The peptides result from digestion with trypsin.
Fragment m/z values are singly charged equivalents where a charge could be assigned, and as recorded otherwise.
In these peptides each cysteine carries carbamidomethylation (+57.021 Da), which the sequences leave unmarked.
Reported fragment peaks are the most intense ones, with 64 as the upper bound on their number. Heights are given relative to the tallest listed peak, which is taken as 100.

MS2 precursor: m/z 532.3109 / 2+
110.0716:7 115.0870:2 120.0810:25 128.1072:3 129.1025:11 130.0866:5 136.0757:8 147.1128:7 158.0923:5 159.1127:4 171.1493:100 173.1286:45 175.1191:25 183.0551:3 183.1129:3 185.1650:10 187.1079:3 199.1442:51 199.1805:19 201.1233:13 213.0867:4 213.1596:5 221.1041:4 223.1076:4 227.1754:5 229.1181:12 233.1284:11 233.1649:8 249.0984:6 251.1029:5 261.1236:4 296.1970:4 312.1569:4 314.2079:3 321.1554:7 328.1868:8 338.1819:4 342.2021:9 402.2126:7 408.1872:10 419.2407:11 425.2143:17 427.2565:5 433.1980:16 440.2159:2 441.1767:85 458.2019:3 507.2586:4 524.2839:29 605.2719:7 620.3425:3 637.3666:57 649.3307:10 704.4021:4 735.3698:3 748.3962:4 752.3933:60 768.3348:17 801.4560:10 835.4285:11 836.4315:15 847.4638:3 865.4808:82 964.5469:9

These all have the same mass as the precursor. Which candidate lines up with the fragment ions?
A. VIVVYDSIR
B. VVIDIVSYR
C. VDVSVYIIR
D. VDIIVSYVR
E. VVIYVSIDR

Choose B, VVIDIVSYR. Counting the matched b and y ions gives 4 for A, 10 for B, 2 for C, 4 for D and 5 for E.

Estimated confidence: 99%
Fragment matches: Y immonium (136.0757) | y1-NH3+ (158.0923) | internal VS-CO (159.1127) | a2+ (171.1493) | y1+ (175.1191) | internal VI-CO (185.1650) | internal VS (187.1079) | b2+ (199.1442) | internal ID-CO (201.1233) | internal VI (213.1596) | internal SY-CO (223.1076) | internal ID (229.1181) | internal SY (251.1029) | y2-NH3+ (321.1554) | internal VID (328.1868) | y2+ (338.1819) | internal IDI (342.2021) | y3-NH3+ (408.1872) | y3+ (425.2143) | b4+ (427.2565) | y4-NH3+ (507.2586) | y4+ (524.2839) | y5-NH3+ (620.3425) | y5+ (637.3666) | y6-NH3+ (735.3698) | y6+ (752.3933) | y7-H2O+ (847.4638) | y7+ (865.4808) | y8+ (964.5469)